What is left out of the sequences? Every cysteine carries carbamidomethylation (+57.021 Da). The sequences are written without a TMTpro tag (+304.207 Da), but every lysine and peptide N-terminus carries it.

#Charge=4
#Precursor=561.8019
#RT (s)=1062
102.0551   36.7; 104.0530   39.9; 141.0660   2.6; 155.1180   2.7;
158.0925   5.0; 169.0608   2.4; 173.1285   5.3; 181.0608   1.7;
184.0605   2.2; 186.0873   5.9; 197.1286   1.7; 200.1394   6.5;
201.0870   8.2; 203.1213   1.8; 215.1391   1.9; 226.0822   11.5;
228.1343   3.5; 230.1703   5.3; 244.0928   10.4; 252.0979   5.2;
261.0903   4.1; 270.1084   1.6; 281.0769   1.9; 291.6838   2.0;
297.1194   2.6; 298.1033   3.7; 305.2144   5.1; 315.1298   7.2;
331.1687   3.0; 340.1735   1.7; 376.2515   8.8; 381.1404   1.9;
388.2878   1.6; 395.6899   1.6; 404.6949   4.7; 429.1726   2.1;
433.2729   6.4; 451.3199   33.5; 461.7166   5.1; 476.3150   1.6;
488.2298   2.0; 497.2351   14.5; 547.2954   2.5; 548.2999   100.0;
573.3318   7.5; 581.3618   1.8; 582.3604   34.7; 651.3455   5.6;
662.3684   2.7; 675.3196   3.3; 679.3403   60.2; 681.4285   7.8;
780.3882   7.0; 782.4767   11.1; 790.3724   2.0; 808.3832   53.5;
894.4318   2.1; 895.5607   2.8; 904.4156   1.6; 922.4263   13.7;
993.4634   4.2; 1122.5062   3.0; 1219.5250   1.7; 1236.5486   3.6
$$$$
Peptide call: AGDMENAENILTVMK [high, 99%]
Calculated monoisotopic mass: 2243.1787 Da | Error: -0.1 ppm | Share of listed intensity explained: 85% | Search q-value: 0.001 | Protein's organism: Mus musculus | Measured neutral mass: 2243.178 Da
Marked peaks:
- 102.06: E immonium
- 104.05: M immonium
- 158.09: internal NA-CO
- 186.09: internal NA
- 197.13: internal LT-H2O
- 200.14: internal NI-CO
- 201.09: internal AE
- 215.14: internal LT
- 226.08: internal EN-H2O
- 228.13: internal NI
- 244.09: internal EN
- 261.09: internal ME
- 291.68: y2++
- 297.12: internal ENA-H2O
- 305.21: intact tag
- 315.13: internal ENA
- 376.25: b1
- 429.17: internal NAEN
- 433.27: b2
- 451.32: y1
- 548.30: b3
- 582.36: y2
- 651.35: a4
- 679.34: b4
- 681.43: y3
- 780.39: a5
- 782.48: y4
- 790.37: b5-H2O
- 808.38: b5
- 894.43: a6
- 895.56: y5
- 904.42: b6-H2O
- 922.43: b6
- 993.46: b7
- 1122.51: b8
- 1219.53: b9-NH3
- 1236.55: b9

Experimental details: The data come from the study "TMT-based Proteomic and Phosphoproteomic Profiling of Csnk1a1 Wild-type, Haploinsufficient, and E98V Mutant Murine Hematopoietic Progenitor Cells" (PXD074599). Source organism: Mus musculus. SDS lysis, PAC/SP3 Lys-C/trypsin digestion, TMTpro 16-plex labelling and pooling, Ti-IMAC phosphoenrichment, high-pH fractionation (46 proteome or 12 phospho fractions), Evosep One 60 SPD, Orbitrap Exploris 480 positive Top10 DDA with HCD. Sample conditions: material: hematopoietic progenitor cells; extract: total proteome; mixed genotypes: Csnk1a1 wild type, heterozygous floxed, haploinsufficient, E98V mutant; fraction: 28. Cleaved with trypsin. Recorded with HCD fragmentation (instrument: Orbitrap Exploris 480).